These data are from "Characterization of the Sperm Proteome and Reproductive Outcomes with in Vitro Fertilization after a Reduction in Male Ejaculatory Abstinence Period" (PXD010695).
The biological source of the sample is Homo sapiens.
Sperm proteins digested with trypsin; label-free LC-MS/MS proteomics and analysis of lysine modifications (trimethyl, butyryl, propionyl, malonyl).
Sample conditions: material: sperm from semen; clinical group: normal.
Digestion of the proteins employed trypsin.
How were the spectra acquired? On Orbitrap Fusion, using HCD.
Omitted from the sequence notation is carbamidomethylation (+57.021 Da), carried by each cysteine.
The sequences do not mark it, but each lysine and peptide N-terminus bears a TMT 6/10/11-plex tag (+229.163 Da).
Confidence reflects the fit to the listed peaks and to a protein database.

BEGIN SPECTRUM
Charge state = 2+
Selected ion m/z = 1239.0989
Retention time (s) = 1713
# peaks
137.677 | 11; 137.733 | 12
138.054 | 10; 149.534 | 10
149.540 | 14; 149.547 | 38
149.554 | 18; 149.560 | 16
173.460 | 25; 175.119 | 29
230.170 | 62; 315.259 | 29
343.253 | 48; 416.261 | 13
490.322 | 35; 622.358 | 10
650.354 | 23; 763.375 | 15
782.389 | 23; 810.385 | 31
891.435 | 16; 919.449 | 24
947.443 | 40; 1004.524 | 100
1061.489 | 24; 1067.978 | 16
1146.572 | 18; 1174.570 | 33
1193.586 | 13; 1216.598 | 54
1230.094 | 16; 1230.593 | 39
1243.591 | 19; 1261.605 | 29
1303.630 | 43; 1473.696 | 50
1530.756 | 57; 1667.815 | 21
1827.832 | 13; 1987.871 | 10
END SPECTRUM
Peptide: IFCCHGGLSPDLQSMEQIR 0.99
Formula: C102[13C]4H170N29[15N]O32S3
Monoisotopic mass: 2476.1864 Da
Error: -1.3 ppm
Backbone bonds with an ion: 13 of 18
Order not fixed by the main ion series: P10-D11, S14-E16, Q17-I18
Assigned peaks:
- y(1), 175.12
- y(3), 416.26
- y(6), 763.38
- y(7), 891.44
- y(8), 1004.52
- y(10), 1216.60
- y(11), 1303.63
- y(14), 1530.76
- y(15), 1667.82
- y(16), 1827.83
- y(17), 1987.87
- y(18)²⁺, 1067.98
- b(1), 343.25
- b(2), 490.32
- b(3), 650.35
- b(4), 810.39
- b(5), 947.44
- b(7), 1061.49
- b(8), 1174.57
- b(9), 1261.61
- b(9)-H2O, 1243.59
- a(1), 315.26
- a(3), 622.36
- a(4), 782.39
- a(5), 919.45
- a(8), 1146.57
- p-H2O²⁺, 1230.09
- p-NH3²⁺, 1230.59
- whole tag, 230.17